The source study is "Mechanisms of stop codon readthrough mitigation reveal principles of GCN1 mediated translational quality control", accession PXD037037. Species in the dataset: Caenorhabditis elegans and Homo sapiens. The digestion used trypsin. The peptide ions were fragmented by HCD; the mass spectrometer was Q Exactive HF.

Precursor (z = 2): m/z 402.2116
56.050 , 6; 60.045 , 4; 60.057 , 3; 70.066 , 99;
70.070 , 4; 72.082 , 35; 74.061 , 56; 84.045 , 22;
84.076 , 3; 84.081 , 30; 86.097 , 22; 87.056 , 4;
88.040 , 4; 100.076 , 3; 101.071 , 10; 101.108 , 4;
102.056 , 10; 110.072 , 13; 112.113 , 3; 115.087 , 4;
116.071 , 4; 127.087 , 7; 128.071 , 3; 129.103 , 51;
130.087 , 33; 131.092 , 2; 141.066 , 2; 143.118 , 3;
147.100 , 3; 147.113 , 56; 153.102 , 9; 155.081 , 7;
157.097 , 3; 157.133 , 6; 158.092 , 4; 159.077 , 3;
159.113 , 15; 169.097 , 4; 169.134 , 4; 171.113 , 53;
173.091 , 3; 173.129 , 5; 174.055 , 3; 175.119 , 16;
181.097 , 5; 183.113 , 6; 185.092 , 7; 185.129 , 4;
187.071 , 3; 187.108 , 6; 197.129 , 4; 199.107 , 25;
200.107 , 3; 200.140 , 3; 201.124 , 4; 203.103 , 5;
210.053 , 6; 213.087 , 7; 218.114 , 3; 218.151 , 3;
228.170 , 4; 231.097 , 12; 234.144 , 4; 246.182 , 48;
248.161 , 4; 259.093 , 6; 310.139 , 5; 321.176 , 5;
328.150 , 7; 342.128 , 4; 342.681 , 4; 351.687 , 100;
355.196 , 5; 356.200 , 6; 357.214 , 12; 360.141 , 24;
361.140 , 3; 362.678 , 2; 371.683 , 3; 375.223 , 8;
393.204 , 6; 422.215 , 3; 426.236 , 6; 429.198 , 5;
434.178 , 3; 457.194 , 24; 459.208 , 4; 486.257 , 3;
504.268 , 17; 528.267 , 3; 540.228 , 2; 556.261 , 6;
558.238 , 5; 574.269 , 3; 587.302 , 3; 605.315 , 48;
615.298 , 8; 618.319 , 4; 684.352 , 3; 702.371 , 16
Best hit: TPTEEVK, 99%
Calculated mass: 802.4072 Da; Intensity explained: 74%; Taxon: Caenorhabditis elegans; Neutral mass: 802.409 Da
Labelled peaks: y(6)^2+ (351.687), immonium P (70.066), y(1) (147.113), a(1) (74.061), a(2) (171.113), y(1)-H2O (129.103), y(5) (605.315), y(2) (246.182), immonium V (72.082), y(1)-NH3 (130.087), immonium K-NH3 (84.081), b(2) (199.107), internal PTEE (457.194), internal TEE (360.141), immonium E-H2O (84.045), y(4) (504.268), y(6) (702.371), internal TE (231.097), y(3)-H2O (357.214), immonium E (102.056), y(3) (375.223), internal PTE (328.150), internal TE-H2O (213.087), internal EE (259.093), internal PTEEV (556.261), prec-H2O^2+ (393.204), b(4) (429.198), b(2)-H2O (181.097), internal PTE-H2O (310.139), b(5) (558.238), internal TE-CO (203.103), y(2)-H2O (228.170), internal TEEV (459.208), y(6)-H2O^2+ (342.681), internal TEE-H2O (342.128), immonium K (101.108), y(4)-H2O (486.257), y(5)-H2O (587.302), y(6)-H2O (684.352), y(1)-NH3 isotope (131.092), b(5)-H2O (540.228)